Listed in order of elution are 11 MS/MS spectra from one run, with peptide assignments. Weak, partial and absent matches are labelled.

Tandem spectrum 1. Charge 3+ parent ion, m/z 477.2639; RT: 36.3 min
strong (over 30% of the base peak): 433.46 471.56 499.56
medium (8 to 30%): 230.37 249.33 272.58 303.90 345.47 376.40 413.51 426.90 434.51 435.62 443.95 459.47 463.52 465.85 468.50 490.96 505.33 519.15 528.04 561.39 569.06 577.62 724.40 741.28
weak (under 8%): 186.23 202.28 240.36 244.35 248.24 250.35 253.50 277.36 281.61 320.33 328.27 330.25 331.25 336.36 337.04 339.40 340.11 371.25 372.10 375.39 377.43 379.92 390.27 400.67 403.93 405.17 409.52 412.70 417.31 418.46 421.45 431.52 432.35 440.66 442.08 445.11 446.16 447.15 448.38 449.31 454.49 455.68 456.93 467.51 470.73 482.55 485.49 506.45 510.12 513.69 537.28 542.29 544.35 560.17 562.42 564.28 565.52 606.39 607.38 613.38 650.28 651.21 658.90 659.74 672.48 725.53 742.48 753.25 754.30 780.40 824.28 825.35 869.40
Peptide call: LYQHAQQQGK[+229.1629] (prob. 0.99)
Molecular formula: C60[13C]4H101N18[15N]O18
Theoretical neutral mass: 1428.7677 Da
Mass error: +1.5 ppm
Ions assigned:
a2 249.33
b2 277.36
y4++ 345.47
y1 376.40
y2 433.46
y2 M+1 434.51
b7++ 435.62
precursor-H2O+++ 471.56
b8++ 499.56
b9++ 528.04
y3 561.39
y3 M+1 562.42
y8++ 577.62
b5 613.38
y9++ 658.90
b6 741.28
b7 869.40

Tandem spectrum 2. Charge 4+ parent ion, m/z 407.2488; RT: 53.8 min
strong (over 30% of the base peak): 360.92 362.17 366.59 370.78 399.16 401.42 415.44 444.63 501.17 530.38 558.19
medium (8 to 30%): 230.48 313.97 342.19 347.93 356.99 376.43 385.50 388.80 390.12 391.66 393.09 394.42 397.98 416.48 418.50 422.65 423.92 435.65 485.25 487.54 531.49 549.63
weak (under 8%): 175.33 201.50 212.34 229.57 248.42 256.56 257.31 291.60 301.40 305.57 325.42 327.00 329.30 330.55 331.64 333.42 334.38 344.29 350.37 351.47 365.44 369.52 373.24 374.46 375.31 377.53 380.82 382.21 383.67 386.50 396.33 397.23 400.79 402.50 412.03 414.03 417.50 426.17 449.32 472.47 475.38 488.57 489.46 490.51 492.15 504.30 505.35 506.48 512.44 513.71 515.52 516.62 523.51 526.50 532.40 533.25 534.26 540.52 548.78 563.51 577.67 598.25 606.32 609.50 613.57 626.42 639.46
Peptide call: K[+229.1629]GPNIK[+229.1629]EPER (prob. 0.85)
Molecular formula: C66[13C]8H126N18[15N]2O20
Theoretical neutral mass: 1624.9666 Da
Mass error: -0.3 ppm
Ions assigned:
y1 175.33
b4++ 313.97
y3 401.42
y3 M+1 402.50
b2 415.44
b2 M+1 416.48
y9+++ 423.92
y5++ 444.63
y6++ 501.17
y4 530.38
y4 M+1 531.49
y7++ 558.19

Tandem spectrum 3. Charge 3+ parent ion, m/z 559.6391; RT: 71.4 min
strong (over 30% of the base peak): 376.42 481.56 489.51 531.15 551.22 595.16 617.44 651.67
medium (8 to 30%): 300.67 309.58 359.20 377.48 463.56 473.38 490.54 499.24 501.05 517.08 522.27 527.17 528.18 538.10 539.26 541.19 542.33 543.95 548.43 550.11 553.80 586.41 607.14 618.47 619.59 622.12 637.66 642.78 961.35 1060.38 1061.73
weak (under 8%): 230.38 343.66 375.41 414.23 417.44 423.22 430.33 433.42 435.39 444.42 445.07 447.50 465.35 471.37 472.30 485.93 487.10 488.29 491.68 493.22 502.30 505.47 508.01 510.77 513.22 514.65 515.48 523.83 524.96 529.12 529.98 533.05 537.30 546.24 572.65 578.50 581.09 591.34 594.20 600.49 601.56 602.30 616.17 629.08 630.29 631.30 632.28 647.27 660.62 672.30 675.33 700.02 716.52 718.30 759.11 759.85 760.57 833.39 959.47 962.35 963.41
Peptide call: M[+15.9949]MRPVSDQVQIK[+229.1629] (prob. 0.55); or MM[+15.9949]RPVSDQVQIK[+229.1629] (prob. 0.40)
Positional isomers that this scan does not fully resolve.
Ions assigned (first sequence):
y3++ 309.58
y1 376.42
y1 M+1 377.48
b3 435.39
b8++ 481.56
y2 489.51
y2 M+1 490.54
b9++ 531.15
precursor-H2O+++ 553.80
b10++ 595.16
y3 617.44
y3 M+1 618.47
y9++ 622.12
b5 631.30
b11++ 651.67
y10++ 700.02
y4 716.52
b6 718.30
b7 833.39
b8 961.35
b8 M+1 962.35

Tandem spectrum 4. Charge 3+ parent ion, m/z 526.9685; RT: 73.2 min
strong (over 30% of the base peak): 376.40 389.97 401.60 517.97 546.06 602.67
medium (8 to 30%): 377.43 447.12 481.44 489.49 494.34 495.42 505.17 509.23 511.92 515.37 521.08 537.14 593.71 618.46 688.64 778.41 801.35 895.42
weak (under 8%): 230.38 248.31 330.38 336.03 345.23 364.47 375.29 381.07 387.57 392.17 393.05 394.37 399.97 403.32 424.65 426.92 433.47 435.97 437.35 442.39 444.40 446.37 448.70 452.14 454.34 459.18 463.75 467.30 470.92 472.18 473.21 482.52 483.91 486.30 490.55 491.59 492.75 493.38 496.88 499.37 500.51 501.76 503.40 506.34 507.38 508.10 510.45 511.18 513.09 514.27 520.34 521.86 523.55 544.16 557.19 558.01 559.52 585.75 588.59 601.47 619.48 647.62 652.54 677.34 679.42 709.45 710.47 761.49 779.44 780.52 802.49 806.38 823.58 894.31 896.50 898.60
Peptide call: K[+229.1629]DSQIC[+57.0215]ELK[+229.1629] (prob. 0.85)
Molecular formula: C62[13C]8H121N15[15N]2O21S
Theoretical neutral mass: 1577.8853 Da
Mass error: -1.0 ppm
Ions assigned:
y1 376.40
y1 M+1 377.43
y4++ 389.97
b5++ 401.60
b6++ 481.44
y2 489.49
y2 M+1 490.55
precursor-H2O+++ 521.08
b7++ 546.06
b8++ 602.67
y3 618.46
y3 M+1 619.48
b4 688.64
y4 778.41
y4 M+1 779.44
b5 801.35

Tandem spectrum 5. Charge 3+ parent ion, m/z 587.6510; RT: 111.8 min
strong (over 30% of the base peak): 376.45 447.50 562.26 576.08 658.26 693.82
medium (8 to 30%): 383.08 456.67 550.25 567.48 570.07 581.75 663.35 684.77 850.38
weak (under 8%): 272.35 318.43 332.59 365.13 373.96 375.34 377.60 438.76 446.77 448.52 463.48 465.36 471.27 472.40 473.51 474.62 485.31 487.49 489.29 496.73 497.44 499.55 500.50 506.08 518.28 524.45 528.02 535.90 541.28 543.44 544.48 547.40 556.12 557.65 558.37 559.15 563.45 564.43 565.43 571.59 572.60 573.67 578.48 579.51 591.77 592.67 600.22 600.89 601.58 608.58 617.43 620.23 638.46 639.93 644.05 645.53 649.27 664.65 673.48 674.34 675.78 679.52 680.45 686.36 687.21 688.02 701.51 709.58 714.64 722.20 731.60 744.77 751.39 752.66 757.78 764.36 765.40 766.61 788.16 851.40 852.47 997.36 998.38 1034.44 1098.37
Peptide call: NDASHLLVFTTDAK[+229.1629] (prob. 0.99)
Molecular formula: C75[13C]4H126N19[15N]O25
Theoretical neutral mass: 1759.9308 Da
Mass error: +0.2 ppm
Ions assigned:
b7++ 376.45
y5++ 383.08
y2 447.50
y2 M+1 448.52
y6++ 456.67
b10++ 550.25
y3 562.26
y3 M+1 563.45
precursor-H2O+++ 581.75
b12++ 658.26
y4 663.35
b13-NH3++ or b13-H2O++ 684.77
b13++ 693.82
b7 751.39
y5 764.36
y5 M+1 765.40
b8 850.38
b8 M+1 851.40

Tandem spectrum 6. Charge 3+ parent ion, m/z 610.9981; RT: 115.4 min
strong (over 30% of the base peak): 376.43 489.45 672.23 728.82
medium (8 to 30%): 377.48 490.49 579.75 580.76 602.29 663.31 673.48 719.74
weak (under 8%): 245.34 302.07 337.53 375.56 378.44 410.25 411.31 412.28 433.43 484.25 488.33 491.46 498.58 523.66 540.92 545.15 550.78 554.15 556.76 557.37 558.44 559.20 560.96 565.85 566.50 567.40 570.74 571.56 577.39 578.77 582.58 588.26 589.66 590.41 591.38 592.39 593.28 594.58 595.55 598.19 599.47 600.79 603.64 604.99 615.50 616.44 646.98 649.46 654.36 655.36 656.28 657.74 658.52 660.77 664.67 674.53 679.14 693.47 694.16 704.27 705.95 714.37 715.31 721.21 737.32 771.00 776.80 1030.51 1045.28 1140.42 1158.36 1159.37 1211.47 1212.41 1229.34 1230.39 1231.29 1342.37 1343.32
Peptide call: EDSLAYHNDIALLK[+229.1629] (prob. 0.99)
Molecular formula: C79[13C]4H132N19[15N]O26
Theoretical neutral mass: 1829.9726 Da
Mass error: -0.1 ppm
Ions assigned:
y1 376.43
y1 M+1 377.48
y2 489.45
y2 M+1 490.49
b10++ 579.75
y3 602.29
b11++ 615.50
y9++ 658.52
b12-NH3++ or b12-H2O++ 663.31
b12++ 672.23
y4 673.48
y4 M+1 674.53
b6 679.14
b13-H2O++ or b13-NH3++ 719.74
b13++ 728.82
b10 1158.36
b10 M+1 1159.37

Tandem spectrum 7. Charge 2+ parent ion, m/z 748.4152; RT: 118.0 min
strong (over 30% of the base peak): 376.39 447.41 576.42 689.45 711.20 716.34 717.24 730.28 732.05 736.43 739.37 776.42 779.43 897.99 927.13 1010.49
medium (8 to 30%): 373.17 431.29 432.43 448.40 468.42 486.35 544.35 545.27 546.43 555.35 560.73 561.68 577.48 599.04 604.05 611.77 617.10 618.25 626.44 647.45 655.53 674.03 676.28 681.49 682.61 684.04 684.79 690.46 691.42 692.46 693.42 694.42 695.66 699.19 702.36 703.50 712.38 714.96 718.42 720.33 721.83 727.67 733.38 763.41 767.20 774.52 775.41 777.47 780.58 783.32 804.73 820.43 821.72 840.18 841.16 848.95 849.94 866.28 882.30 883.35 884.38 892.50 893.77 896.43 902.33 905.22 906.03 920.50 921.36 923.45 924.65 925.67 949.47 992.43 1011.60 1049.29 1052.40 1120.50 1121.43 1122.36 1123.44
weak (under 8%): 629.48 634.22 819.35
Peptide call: IGDTVSFSIEAK[+229.1629] (prob. 0.99)
Molecular formula: C64[13C]4H111N14[15N]O22
Theoretical neutral mass: 1494.8133 Da
Mass error: +1.7 ppm
Ions assigned:
y1 376.39
y2 447.41
y2 M+1 448.40
b5 486.35
b6-H2O or y8++ 555.35
y3 576.42
y3 M+1 577.48
y4 689.45
y4 M+1 690.46
b7-H2O 702.36
b7-H2O M+1 703.50
b7 720.33
precursor-H2O++ 739.37
y5 776.42
y5 M+1 777.47
b9 920.50
y6 923.45
y7 1010.49
y7 M+1 1011.60
b11 1120.50
b11 M+1 1121.43

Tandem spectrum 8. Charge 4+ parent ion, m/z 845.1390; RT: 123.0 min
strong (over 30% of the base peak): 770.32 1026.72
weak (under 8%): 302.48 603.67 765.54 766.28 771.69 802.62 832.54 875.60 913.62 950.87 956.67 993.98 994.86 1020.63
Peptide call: DGEPIENEEEDDEK[+229.1629]HIFSDDSSELTIR (prob. 0.60)
Ions assigned: none

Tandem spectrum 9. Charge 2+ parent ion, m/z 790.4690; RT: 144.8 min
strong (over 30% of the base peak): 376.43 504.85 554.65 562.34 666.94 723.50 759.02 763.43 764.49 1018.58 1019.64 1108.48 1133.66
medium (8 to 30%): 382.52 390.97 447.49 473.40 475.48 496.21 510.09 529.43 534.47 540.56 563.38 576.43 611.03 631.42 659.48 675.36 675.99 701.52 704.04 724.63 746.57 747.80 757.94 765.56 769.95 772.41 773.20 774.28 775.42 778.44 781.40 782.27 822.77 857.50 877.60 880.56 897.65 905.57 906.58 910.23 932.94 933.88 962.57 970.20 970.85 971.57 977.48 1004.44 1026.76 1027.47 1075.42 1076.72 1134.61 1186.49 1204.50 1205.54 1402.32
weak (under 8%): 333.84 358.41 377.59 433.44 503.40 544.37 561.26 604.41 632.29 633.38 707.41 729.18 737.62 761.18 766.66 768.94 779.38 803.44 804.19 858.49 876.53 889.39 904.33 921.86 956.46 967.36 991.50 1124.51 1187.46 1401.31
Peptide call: VYLADPVVFTVK[+229.1629] (prob. 0.99)
Molecular formula: C74[13C]4H123N14[15N]O19
Theoretical neutral mass: 1578.9224 Da
Mass error: +0.6 ppm
Ions assigned:
y1 or b3 376.43
b4 447.49
y2 475.48
y7++ 510.09
a5 534.47
b5-H2O 544.37
b5 562.34
b5 M+1 563.38
y3 576.43
b6 or y10++ 659.48
y4 723.50
y4 M+1 724.63
precursor-H2O++ 781.40
y5 822.77
b8 857.50
b8 M+1 858.49
b9 1004.44
y7 1018.58
y7 M+1 1019.64
y8 1133.66
y8 M+1 1134.61
b11 or y9 1204.50

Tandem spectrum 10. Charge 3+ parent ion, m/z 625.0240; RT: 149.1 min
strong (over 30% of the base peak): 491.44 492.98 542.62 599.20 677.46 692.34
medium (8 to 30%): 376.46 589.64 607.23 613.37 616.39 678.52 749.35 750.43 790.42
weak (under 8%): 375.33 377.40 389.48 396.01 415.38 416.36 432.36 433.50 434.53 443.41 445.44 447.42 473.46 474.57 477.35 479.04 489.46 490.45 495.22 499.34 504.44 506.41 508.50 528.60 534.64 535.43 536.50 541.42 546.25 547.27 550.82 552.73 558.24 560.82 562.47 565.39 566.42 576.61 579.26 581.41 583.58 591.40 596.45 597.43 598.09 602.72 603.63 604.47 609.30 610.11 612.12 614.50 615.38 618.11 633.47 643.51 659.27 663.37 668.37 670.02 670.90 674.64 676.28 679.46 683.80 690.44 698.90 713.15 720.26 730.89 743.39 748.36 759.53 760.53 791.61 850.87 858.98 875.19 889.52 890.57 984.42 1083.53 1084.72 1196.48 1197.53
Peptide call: [+229.1629]-NNALN[+0.9840]QVVLWDK[+229.1629] (prob. 0.35); or [+229.1629]-NN[+0.9840]ALNQVVLWDK[+229.1629] (prob. 0.25); or [+229.1629]-N[+0.9840]NALNQVVLWDK[+229.1629] (prob. 0.25); or [+229.1629]-NNALNQ[+0.9840]VVLWDK[+229.1629] (prob. 0.10)
Positional isomers that this scan does not fully resolve.
Ions assigned (first sequence):
y1 376.46
y1 M+1 377.40
y2 491.44
b7++ 492.98
b8++ 542.62
b9++ 599.20
y8++ 616.39
y3 677.46
y3 M+1 678.52
b10++ 692.34
b11++ 749.35
y4 790.42
y4 M+1 791.61
y5 889.52
y5 M+1 890.57
b8 1083.53
b8 M+1 1084.72

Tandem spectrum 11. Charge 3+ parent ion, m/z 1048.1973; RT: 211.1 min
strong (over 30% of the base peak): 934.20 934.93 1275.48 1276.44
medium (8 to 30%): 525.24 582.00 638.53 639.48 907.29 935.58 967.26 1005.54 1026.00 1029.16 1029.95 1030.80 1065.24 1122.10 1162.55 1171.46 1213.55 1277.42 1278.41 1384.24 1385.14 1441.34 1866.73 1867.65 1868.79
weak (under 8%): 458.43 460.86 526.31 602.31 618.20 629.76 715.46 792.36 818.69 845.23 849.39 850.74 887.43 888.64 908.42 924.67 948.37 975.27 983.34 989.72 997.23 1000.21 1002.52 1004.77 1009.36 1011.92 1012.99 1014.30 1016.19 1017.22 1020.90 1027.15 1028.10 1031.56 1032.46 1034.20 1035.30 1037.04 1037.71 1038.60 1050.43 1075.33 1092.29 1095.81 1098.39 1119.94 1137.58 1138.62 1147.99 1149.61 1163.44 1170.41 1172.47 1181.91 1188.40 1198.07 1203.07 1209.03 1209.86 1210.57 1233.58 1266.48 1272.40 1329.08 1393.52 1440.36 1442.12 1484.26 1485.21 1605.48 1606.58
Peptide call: [+229.1629]-DIC[+57.0215]SSGAELLPPFDC[+57.0215]LSYTALQVLSR isolated at M+1 (prob. 0.90)
Molecular formula: C135[13C]4H222N33[15N]O44S2
Theoretical neutral mass: 3140.5725 Da
Ions assigned:
b8++ 525.24
b9++ 582.00
y5 602.31
b3 618.20
b10++ 638.53
y6 715.46
b5 792.36
b6 849.39
y8 887.43
y16++ 934.20
y9 1050.43
y10 1137.58
b9 1162.55
b9 M+1 1163.44
y11-NH3 1233.58
b10 1275.48
b10 M+1 1276.44
b23++ 1384.24
b25++ 1484.26
y16 1866.73

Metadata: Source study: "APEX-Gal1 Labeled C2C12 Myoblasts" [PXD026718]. The sample comes from Mus musculus. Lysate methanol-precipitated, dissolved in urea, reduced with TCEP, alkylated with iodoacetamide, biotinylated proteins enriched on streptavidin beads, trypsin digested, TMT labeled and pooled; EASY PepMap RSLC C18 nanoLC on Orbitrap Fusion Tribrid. Sample conditions: strain: C2C12; material: myoblast cells; treatment: APEX-galectin-1 proximity labeling; extract: streptavidin enrichment of biotinylated proteins. Peptides were generated by digestion with trypsin. The measurements used Orbitrap Fusion as the mass spectrometer and CID for fragmentation. Fragment m/z values are accurate only to about 0.5.